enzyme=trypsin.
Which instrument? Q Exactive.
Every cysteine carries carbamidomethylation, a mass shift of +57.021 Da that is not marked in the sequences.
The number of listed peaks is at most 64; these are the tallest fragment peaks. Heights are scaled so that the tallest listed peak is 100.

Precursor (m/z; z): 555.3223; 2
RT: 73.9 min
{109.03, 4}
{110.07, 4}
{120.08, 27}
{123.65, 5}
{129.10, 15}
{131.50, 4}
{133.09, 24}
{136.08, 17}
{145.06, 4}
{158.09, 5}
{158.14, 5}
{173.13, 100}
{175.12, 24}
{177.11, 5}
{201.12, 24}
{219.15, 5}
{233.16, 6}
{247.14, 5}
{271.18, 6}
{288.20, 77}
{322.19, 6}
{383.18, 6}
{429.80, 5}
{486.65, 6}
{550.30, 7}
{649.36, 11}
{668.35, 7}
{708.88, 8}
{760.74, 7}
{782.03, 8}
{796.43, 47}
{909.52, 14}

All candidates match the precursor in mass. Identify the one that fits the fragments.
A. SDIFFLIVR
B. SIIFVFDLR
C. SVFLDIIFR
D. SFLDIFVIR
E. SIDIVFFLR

The answer is B. b and y ions matched to peaks: 1 for A, 7 for B, 2 for C, 2 for D and 4 for E.

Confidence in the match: 0.99
What each peak is: 175.12 y1, 288.20 y2, 550.30 y4, 649.36 y5, 796.43 y6, 909.52 y7, 201.12 b2, 158.09 y1-NH3, 271.18 y2-NH3, 173.13 a2, 219.15 internal FV-CO, 247.14 internal FV, 120.08 imm. F